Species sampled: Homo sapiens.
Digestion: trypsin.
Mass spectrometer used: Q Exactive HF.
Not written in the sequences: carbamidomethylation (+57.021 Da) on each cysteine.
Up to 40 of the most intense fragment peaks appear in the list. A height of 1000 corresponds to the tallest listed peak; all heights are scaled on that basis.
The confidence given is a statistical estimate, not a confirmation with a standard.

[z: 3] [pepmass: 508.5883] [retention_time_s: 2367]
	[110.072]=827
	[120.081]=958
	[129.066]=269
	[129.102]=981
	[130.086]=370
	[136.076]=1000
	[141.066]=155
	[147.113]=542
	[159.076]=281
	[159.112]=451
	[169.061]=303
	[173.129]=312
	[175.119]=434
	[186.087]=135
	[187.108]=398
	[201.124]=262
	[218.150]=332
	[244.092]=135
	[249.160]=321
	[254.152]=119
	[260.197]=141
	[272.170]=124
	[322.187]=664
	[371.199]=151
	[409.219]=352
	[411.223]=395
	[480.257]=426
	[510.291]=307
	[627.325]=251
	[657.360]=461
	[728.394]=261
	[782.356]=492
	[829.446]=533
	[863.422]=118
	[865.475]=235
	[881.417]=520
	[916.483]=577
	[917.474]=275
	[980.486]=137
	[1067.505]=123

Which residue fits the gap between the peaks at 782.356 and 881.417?
A residue mass of 99.068, that of valine (V), matches the observed gap of 99.061.

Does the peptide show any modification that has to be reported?
Yes; oxidation on M10 and oxidation on H12.

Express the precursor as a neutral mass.
1522.743 Da, the result of (m/z minus 1.00728) times 3.

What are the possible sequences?
GQGTLSVVTM(ox)YH(ox)AK (90%)

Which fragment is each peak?
imm H = 110.072, y(1)-H2O = 129.102, y(1)-NH3 = 130.086, imm Y = 136.076, y(1) = 147.113, b(2)-NH3 = 169.061, b(2) = 186.087, y(2)-NH3 = 201.124, y(2) = 218.150, y(3) = 371.199, y(6) = 782.356, y(7) = 881.417, y(8)-CH4SO = 916.483, y(8) = 980.486

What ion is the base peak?
For m/z 136.076, the assignment is imm Y: the immonium ion of tyrosine.

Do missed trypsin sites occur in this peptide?
No missed cleavages.

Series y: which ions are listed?
y1, y2, y3, y6, y7 and y8.

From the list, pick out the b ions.
b2.